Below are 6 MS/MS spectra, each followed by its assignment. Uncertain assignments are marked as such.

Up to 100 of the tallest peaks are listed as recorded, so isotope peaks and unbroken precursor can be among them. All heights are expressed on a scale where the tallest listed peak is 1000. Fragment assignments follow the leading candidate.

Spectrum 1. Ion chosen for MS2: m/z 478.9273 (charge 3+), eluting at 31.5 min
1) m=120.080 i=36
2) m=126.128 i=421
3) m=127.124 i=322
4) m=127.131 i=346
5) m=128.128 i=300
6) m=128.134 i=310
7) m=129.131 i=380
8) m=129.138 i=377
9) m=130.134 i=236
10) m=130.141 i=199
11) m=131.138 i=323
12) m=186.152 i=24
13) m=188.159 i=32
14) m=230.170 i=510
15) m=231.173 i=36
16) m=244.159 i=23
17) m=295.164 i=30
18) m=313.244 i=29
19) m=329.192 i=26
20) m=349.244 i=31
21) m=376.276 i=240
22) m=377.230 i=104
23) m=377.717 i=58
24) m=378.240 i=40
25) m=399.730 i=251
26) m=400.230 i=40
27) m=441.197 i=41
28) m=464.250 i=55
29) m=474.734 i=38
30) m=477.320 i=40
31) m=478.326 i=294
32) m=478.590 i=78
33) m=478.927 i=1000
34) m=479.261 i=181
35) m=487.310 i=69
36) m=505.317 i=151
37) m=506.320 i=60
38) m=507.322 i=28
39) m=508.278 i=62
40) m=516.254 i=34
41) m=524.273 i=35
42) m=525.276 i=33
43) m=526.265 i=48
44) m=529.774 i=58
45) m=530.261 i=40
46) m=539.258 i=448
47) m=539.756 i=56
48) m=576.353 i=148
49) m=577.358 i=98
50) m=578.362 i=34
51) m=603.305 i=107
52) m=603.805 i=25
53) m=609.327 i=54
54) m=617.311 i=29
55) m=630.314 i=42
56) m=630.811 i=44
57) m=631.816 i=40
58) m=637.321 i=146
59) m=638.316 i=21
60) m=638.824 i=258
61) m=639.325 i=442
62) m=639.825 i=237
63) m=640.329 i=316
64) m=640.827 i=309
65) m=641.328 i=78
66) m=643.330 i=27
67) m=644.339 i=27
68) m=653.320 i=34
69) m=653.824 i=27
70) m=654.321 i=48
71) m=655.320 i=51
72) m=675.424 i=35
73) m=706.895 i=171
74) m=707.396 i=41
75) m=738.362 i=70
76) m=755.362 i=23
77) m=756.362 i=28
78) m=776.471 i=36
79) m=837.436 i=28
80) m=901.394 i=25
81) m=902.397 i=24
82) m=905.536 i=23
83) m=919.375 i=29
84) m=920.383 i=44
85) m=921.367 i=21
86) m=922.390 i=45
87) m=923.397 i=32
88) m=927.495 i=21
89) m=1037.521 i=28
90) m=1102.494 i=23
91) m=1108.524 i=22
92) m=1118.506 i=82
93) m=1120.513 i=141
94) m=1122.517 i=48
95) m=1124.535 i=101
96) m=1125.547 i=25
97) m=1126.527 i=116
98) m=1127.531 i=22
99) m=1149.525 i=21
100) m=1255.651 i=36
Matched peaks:
imm F: 120.080
reporter ion: 126.128
reporter ion: 127.124
reporter ion: 127.131
reporter ion: 128.128
reporter ion: 128.134
reporter ion: 129.131
reporter ion: 129.138
reporter ion: 130.134
reporter ion: 130.141
reporter ion: 131.138
cleaved tag: 230.170
cleaved tag iso1: 231.173
a1: 349.244
y1: 376.276
y5 2+: 399.730
y5 2+ iso1: 400.230
y6 2+: 464.250
prec 3+: 478.927
prec 3+ iso1: 479.261
b2: 508.278
y7 2+: 529.774
a3: 609.327
b3: 637.321
b4: 738.362
b5: 837.436
y6: 927.495
Putative IDs:
1. (+229.16)-FMETVAEK(+229.16) with a sodium ion in place of a proton (+21.982 Da) (unlocalised): very likely

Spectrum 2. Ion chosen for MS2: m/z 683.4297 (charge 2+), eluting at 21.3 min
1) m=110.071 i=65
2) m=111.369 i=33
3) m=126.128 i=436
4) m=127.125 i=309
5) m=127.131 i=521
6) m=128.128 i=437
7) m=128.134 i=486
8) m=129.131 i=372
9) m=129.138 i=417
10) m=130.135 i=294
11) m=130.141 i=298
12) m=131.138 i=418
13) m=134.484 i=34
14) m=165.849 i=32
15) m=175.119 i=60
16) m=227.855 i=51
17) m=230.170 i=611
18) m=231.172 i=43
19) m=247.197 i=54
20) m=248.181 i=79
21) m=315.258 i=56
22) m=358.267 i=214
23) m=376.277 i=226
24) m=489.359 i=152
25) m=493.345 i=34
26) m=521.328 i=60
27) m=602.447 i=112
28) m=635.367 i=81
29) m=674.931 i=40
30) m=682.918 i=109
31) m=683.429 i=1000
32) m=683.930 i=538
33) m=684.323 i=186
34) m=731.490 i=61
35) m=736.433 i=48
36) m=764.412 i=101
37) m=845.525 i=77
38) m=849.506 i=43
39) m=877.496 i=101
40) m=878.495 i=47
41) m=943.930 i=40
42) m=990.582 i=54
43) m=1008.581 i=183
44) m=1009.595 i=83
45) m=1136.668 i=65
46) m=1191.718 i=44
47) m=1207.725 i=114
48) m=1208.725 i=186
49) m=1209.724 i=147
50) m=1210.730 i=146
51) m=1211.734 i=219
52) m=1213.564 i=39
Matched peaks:
reporter ion: 126.128
reporter ion: 127.125
reporter ion: 127.131
reporter ion: 128.128
reporter ion: 128.134
reporter ion: 129.131
reporter ion: 129.138
reporter ion: 130.135
reporter ion: 130.141
reporter ion: 131.138
cleaved tag: 230.170
cleaved tag iso1: 231.172
b1: 358.267
y1: 376.277
y2: 489.359
b2: 521.328
y3: 602.447
b3: 635.367
prec 2+: 683.429
prec 2+ iso1: 683.930
y4: 731.490
b4: 764.412
y5: 845.525
a5: 849.506
b5: 877.496
b5 iso1: 878.495
b6: 990.582
y6: 1008.581
Putative IDs:
1. (+229.16)-KYNELLK(+229.16): likely
2. K(+229.16)YNELLK(+229.16): long shot

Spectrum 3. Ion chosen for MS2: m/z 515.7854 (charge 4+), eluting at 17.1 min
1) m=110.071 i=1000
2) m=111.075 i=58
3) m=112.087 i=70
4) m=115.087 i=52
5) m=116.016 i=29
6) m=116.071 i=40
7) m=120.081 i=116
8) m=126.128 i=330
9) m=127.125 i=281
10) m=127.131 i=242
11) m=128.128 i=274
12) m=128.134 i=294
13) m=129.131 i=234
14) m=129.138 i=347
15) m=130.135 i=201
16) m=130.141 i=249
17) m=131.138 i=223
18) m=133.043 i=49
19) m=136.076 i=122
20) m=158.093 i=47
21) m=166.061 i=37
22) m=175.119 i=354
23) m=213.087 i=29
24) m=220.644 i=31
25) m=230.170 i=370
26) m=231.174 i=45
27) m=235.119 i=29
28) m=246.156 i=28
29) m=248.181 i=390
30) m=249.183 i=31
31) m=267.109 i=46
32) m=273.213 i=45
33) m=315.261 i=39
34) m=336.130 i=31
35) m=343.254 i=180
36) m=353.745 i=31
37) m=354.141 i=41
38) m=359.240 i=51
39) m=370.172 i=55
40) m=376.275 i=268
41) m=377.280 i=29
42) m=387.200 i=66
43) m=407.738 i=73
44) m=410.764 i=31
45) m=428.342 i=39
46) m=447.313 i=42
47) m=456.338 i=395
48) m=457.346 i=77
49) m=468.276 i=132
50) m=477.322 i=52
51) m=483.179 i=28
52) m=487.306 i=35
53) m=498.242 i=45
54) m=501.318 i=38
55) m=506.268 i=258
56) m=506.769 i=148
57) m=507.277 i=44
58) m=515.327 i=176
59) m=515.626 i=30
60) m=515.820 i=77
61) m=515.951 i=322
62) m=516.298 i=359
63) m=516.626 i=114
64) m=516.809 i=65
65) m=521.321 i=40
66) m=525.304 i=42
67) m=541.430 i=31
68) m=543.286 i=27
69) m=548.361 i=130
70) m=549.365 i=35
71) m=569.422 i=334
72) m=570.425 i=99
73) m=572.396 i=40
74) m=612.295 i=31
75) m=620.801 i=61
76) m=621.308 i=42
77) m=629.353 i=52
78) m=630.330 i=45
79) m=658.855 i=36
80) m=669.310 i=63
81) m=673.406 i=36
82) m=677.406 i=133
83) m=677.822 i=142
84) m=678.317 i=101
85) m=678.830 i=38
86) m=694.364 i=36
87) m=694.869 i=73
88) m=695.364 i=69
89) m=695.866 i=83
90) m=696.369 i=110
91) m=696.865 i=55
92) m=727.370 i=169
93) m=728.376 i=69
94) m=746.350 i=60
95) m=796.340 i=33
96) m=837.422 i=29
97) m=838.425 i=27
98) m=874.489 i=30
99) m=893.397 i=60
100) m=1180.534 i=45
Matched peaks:
imm R-NH3: 112.087
reporter ion: 126.128
reporter ion: 127.125
reporter ion: 127.131
reporter ion: 128.128
reporter ion: 128.134
reporter ion: 129.131
reporter ion: 129.138
reporter ion: 130.135
reporter ion: 130.141
reporter ion: 131.138
imm Y: 136.076
y1-NH3: 158.093
y1: 175.119
cleaved tag: 230.170
cleaved tag iso1: 231.174
y4-NH3 2+: 235.119
a1: 315.261
b1: 343.254
y3-NH3: 370.172
y3: 387.200
a2: 428.342
b2: 456.338
b2 iso1: 457.346
y9 2+: 506.268
y9 2+ iso1: 506.769
a3: 541.430
y5: 543.286
b3: 569.422
b3 iso1: 570.425
y11-NH3 2+: 612.295
y11 2+: 620.801
y11 2+ iso1: 621.308
y6: 630.330
y7: 727.370
y7 iso1: 728.376
Putative IDs:
1. (+229.16)-LLIYSNN(+0.98)QRPSGVPDR at M+1: very likely

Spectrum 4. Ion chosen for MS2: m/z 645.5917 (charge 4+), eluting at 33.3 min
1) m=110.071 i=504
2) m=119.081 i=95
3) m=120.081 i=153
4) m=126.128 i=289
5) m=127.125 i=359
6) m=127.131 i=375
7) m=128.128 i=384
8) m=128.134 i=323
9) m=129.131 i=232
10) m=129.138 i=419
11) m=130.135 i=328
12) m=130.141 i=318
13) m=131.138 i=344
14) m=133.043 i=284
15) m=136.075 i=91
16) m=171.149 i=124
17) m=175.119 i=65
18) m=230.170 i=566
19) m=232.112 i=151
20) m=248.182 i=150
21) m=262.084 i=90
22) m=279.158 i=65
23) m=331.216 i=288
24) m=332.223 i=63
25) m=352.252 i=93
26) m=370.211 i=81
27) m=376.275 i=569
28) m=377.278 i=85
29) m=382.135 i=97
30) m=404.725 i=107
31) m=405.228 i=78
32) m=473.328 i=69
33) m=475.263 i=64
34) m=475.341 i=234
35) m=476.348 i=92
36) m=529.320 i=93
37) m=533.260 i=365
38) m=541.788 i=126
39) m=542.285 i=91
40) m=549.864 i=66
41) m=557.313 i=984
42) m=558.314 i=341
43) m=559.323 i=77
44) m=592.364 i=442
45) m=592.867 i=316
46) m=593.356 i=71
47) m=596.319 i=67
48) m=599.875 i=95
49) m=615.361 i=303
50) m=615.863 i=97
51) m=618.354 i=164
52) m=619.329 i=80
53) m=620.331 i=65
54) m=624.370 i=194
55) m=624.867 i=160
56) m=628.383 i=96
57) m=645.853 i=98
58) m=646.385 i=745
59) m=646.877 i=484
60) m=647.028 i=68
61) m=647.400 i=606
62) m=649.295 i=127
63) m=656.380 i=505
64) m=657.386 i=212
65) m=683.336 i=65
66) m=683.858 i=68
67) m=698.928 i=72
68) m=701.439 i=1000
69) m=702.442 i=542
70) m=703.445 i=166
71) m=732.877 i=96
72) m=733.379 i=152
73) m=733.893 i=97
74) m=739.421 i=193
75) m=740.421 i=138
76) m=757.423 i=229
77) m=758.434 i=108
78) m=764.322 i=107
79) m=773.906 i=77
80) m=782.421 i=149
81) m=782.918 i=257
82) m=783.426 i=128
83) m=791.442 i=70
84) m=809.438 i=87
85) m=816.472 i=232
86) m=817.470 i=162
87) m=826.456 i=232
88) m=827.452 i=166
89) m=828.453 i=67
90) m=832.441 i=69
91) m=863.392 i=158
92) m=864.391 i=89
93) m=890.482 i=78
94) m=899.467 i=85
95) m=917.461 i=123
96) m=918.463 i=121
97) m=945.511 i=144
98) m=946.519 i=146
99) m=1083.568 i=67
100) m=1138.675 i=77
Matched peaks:
imm H: 110.071
reporter ion: 126.128
reporter ion: 127.125
reporter ion: 127.131
reporter ion: 128.128
reporter ion: 128.134
reporter ion: 129.131
reporter ion: 129.138
reporter ion: 130.135
reporter ion: 130.141
reporter ion: 131.138
imm C(cam): 133.043
cleaved tag: 230.170
internal-TC(+57.02): 262.084
b1: 331.216
b1 iso1: 332.223
y1: 376.275
y1 iso1: 377.278
internal-HED: 382.135
y2: 475.341
y2 iso1: 476.348
a3: 529.320
y7 2+: 541.788
y7 2+ iso1: 542.285
b3: 557.313
b3 iso1: 558.314
b3 iso2: 559.323
a4: 628.383
b4: 656.380
b4 iso1: 657.386
y10 2+: 683.336
y4: 701.439
y4 iso1: 702.442
y4 iso2: 703.445
y11 2+: 732.877
y11 2+ iso1: 733.379
b5-H2O: 739.421
b5-H2O iso1: 740.421
b5: 757.423
b5 iso1: 758.434
y12-NH3 2+: 773.906
y12 2+: 782.421
y12 2+ iso1: 782.918
y12 2+ iso2: 783.426
y5: 816.472
y5 iso1: 817.470
b6: 917.461
b6 iso1: 918.463
y6: 945.511
y6 iso1: 946.519
Putative IDs:
1. (+229.16)-TPEVTC(+57.02)VVVD(-18.01)VSHEDPEVK(+229.16): toss-up
2. (+229.16)-TPEVTC(+57.02)VVVDVS(-18.01)HEDPEVK(+229.16): toss-up

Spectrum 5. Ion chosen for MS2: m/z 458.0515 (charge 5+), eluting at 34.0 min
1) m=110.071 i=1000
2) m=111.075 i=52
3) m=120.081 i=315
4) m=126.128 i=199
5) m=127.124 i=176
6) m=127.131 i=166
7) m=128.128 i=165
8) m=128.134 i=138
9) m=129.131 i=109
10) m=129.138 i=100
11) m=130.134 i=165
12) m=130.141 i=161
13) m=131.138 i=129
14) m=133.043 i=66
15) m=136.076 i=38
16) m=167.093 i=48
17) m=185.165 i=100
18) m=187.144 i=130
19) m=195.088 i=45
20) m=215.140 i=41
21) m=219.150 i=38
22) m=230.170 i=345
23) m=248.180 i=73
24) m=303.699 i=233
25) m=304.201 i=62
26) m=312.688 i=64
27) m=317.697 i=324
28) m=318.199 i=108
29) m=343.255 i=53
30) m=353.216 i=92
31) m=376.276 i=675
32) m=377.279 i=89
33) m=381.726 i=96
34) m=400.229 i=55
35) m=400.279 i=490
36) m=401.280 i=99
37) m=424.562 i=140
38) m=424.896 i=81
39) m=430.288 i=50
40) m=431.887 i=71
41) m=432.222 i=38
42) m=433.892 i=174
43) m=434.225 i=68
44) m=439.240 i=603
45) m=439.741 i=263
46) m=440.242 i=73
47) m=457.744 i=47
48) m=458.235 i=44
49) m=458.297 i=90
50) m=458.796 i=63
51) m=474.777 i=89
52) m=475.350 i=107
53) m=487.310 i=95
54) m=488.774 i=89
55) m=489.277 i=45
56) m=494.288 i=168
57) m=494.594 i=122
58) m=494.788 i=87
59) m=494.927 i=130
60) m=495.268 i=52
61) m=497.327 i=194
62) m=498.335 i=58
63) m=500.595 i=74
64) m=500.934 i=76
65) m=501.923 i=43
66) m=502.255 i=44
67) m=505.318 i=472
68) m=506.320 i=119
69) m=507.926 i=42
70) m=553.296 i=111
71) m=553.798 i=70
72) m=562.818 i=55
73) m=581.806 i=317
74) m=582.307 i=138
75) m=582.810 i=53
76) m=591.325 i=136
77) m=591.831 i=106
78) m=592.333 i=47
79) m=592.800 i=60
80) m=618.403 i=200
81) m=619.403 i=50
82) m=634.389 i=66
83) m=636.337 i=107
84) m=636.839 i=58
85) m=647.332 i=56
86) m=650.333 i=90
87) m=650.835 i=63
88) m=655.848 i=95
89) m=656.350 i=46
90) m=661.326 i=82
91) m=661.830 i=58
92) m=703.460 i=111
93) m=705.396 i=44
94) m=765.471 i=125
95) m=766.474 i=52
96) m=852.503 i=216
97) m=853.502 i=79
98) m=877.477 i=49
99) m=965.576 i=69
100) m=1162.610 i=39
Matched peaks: none made
Putative IDs: unassigned

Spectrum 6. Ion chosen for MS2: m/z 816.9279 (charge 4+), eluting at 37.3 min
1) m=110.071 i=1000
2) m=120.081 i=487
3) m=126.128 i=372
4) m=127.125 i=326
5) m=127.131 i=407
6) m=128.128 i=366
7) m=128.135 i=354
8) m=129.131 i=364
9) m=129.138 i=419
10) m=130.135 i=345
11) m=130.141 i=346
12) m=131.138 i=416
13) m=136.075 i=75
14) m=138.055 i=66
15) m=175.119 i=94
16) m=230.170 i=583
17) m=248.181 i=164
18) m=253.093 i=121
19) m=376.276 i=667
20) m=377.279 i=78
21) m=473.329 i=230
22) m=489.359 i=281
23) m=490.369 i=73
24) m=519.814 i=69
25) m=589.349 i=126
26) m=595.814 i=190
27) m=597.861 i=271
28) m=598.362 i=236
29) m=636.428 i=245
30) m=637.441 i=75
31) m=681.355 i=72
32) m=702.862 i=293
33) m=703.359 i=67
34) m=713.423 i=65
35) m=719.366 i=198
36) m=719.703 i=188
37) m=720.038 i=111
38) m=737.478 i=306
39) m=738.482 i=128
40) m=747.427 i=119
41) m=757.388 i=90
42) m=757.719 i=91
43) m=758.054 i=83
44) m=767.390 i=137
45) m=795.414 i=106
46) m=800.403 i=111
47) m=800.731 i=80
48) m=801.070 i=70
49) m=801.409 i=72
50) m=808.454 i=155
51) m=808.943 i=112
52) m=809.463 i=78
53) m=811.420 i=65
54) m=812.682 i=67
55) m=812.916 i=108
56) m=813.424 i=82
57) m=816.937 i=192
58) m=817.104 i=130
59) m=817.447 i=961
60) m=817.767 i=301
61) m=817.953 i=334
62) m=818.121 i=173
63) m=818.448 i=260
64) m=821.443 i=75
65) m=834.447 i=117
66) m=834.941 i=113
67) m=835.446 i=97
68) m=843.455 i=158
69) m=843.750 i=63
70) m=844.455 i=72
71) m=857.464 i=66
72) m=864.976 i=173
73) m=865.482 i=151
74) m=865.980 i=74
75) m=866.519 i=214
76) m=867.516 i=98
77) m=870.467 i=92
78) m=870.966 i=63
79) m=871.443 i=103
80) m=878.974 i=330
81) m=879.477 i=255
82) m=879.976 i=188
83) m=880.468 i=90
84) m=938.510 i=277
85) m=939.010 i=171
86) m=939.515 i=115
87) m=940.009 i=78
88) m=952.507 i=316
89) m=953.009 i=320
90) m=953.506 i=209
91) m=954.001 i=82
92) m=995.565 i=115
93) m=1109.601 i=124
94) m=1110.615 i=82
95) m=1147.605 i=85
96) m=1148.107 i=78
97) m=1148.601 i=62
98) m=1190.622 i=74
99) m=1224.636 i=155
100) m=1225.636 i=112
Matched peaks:
imm H: 110.071
imm F: 120.081
reporter ion: 126.128
reporter ion: 127.125
reporter ion: 127.131
reporter ion: 128.128
reporter ion: 128.135
reporter ion: 129.131
reporter ion: 129.138
reporter ion: 130.135
reporter ion: 130.141
reporter ion: 131.138
cleaved tag: 230.170
internal-HD: 253.093
y1: 376.276
y1 iso1: 377.279
y2: 489.359
b8-NH3 2+: 589.349
b8 2+: 597.861
b8 2+ iso1: 598.362
y3: 636.428
y9 2+: 681.355
b16 3+: 719.366
b16 3+ iso1: 719.703
b16 3+ iso2: 720.038
y4: 737.478
y4 iso1: 738.482
b17 3+: 757.388
b17 3+ iso1: 757.719
b17 3+ iso2: 758.054
b18 3+: 800.403
b18 3+ iso1: 800.731
b18 3+ iso2: 801.070
b18 3+ iso3: 801.409
prec-NH3 4+: 812.682
b12-H2O 2+: 834.447
b12-H2O 2+ iso1: 834.941
b12-H2O 2+ iso2: 835.446
b12 2+: 843.455
y5: 866.519
y5 iso1: 867.516
b13-NH3 2+: 870.467
b13-NH3 2+ iso1: 870.966
b13 2+: 878.974
b13 2+ iso1: 879.477
b13 2+ iso2: 879.976
b14 2+: 952.507
b14 2+ iso1: 953.009
b14 2+ iso2: 953.506
b14 2+ iso3: 954.001
y6: 995.565
y7: 1109.601
y7 iso1: 1110.615
y8: 1224.636
y8 iso1: 1225.636
Putative IDs:
1. (+229.16)-RLVRPEVDVMC(+57.02)TAFHDNEETFLK(+229.16): near certain
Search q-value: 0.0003

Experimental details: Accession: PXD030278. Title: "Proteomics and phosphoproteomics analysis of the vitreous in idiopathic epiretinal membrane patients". The sample was sourced from Homo sapiens. Sample details: material: vitreous humor. Proteolysis was carried out with trypsin. Instrument: Orbitrap Exploris 480, HCD.